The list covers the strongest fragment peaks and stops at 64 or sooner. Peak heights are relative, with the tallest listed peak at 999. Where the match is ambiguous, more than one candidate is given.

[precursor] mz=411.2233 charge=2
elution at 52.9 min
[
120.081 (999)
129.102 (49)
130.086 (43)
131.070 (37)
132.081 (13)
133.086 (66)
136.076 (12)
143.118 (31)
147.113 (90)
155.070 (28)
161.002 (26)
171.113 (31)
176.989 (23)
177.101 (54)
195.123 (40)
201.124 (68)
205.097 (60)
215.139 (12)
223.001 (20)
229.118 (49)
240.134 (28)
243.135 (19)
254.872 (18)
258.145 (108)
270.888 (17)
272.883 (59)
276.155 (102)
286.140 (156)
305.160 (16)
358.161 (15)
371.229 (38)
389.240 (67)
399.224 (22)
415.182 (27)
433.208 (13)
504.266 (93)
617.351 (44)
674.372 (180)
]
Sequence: FGIDIEK
Assignment confidence: 0.99
Alternatives: none in contention
Formula: C38H60N8O12 | Precursor error: -1.2 ppm | Intensity explained: 85% | Bonds covered: 6 of 6 | Source protein: Elongation factor 2 (PTSG_10759, F2UQA6) | Protein positions: 235-241 | Species: Salpingoeca rosetta | Measured neutral mass: 820.432 Da
Ions assigned: 120.08 imm(F) | 674.37 y6 | 286.14 int(GID) | 258.15 y2-H2O | 276.16 y2 | 504.27 y4 | 147.11 y1 | 201.12 int(ID-CO) | 389.24 y3 | 205.10 b2 | 177.10 a2 | 129.10 y1-H2O | 229.12 int(ID) | 617.35 y5 | 130.09 y1-NH3 | 371.23 y3-H2O | 171.11 int(GI) | 143.12 int(GI-CO) | 399.22 int(GIDI) | 243.14 int(IE) | 358.16 int(DIE) | 433.21 b4 | 215.14 int(IE-CO)

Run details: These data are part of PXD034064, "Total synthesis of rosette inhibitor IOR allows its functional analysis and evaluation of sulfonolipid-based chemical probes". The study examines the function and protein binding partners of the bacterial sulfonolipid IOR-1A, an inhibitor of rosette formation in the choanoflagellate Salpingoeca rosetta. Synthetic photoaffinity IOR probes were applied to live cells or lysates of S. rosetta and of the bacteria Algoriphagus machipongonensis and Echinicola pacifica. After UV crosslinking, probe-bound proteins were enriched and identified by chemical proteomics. The digest was prepared with trypsin.